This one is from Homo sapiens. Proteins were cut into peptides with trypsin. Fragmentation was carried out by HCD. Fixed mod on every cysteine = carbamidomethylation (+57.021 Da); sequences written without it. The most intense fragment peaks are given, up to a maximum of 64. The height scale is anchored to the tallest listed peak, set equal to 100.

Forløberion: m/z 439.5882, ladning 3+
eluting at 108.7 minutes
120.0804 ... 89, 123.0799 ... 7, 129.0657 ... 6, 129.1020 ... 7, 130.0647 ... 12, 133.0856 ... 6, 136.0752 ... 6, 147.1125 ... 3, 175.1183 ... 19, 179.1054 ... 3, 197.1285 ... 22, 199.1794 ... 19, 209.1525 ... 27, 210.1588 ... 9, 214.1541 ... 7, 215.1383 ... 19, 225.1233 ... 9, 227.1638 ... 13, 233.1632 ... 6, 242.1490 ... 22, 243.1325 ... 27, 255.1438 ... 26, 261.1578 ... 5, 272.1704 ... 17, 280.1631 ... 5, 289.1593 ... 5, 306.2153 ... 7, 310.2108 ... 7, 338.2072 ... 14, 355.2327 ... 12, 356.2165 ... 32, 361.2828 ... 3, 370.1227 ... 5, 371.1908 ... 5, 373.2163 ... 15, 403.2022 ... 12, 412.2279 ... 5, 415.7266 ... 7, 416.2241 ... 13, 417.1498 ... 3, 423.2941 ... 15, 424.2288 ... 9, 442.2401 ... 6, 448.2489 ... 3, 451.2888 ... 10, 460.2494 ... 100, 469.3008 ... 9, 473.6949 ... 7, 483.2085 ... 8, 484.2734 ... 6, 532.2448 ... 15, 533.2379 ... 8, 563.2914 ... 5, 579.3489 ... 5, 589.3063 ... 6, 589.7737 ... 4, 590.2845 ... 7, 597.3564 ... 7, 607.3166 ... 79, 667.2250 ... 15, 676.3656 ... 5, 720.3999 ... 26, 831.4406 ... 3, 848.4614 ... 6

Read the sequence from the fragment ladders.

Charge 3+ and m/z 439.5882 put the neutral mass of the precursor at 1315.743 Da.

y ions in order from the C-terminus, measured from water plus a proton (19.018):
y1 175.1183: +156.1005 = R
y2 272.1704: +97.0521 = P
y3 373.2163: +101.0459 = T
y4 460.2494: +87.0331 = S
y5 607.3166: +147.0672 = F
y6 720.3999: +113.0833 = L/I
y7 848.4614: +128.0615 = Q
From the final y ion to the whole peptide (MH+): 468.29 = residues left unassigned

In the b series, reading runs from the N-terminus and begins at a proton (1.007):
b2 243.1325: +242.1252 = possibly E + L/I, or K + N (order not shown)
b3 356.2165: +113.0840 = L/I
b4 469.3008: +113.0843 = L/I
b5 597.3564: +128.0556 = Q

Reading, N- to C-terminus: [242.1252]LLQLFSTPR (unresolved stretches are given as masses). Mass does not tell L from I, so L stands for either.

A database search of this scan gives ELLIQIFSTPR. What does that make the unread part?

The gap of 242.1252 is EL, calculated 242.127.
The peptide's calculated mass is 1315.750 Da.

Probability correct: 0.99
Peak identities: 120.0804 = Imm-F, 175.1183 = y1, 214.1541 = int IQ-CO, 215.1383 = a2, 225.1233 = b2-H2O, 233.1632 = int IF-CO, 242.1490 = int IQ, 243.1325 = b2, 255.1438 = y2-NH3, 261.1578 = int IF, 272.1704 = y2, 338.2072 = b3-H2O, 355.2327 = int LIQ, 356.2165 = b3, 373.2163 = y3, 415.7266 = y7-H2O++, 416.2241 = y7-NH3++, 442.2401 = y4-H2O, 451.2888 = b4-H2O, 460.2494 = y4, 469.3008 = b4, 579.3489 = b5-H2O, 589.3063 = y5-H2O, 590.2845 = y5-NH3, 597.3564 = b5, 607.3166 = y5, 720.3999 = y6, 848.4614 = y7